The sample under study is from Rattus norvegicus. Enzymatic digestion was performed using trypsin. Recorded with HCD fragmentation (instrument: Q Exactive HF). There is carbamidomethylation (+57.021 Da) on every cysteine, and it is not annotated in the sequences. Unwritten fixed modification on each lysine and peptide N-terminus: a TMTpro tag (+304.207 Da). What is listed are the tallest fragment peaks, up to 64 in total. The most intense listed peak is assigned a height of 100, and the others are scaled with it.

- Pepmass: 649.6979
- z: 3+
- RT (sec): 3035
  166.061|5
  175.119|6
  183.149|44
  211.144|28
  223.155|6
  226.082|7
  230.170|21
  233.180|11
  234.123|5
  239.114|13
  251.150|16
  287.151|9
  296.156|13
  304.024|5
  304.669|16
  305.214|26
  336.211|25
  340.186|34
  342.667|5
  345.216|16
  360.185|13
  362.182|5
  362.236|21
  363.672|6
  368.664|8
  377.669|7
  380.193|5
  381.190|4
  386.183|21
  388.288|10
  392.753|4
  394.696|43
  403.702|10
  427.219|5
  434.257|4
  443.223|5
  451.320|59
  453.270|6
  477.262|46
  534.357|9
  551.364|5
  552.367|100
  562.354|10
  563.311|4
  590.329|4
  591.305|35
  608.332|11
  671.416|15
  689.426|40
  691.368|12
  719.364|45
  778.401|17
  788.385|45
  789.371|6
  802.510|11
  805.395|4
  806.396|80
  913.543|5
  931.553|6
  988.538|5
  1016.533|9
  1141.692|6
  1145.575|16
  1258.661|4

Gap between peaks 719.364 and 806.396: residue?
Peak-to-peak difference 87.032; matches serine (S), residue mass 87.032.

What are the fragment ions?
y1 +K (451.320) | y2 +T (552.367) | y3 +H (689.426) | y3++ (345.216) | y4 +L (802.510) | y5 +E (931.553) | y7 +PI (1141.692) | b1 +G (362.236) | b2 +D (477.262) | b3 +N (591.305) | b4 +Q (719.364) | b5 +S (806.396) | b7 +PI (1016.533) | b8 +E (1145.575) | b9 +L (1258.661) | y2-H2O (534.357) | y3-H2O (671.416) | y3-H2O++ (336.211) | y4-H2O++ (392.753) | y5-H2O (913.543) | b5-H2O (788.385) | b5-NH3 (789.371) | a3 (563.311) | a4 (691.368) | a5 (778.401) | a7 (988.538) | PI-CO internal (183.149) | PI internal (211.144) | LH-CO internal (223.155) | HT internal (239.114) | LH internal (251.150) | PIE internal (340.186) | ELH-H2O internal (362.182) | ELH internal (380.193) | SPIE internal (427.219) | PIEL internal (453.270) | PIELH internal (590.329) | tag ion (305.214)

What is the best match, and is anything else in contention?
{"GDNQSPIELHTK": "very strong"}

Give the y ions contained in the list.
y1, y2, y3, y4, y5 and y7.

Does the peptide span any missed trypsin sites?
None.

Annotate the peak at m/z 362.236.
m/z 362.236: b1, the first residue (G), charge 1+.

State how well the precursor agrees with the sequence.
Since the calculated m/z is 649.6979, the error works out to 0.0 ppm.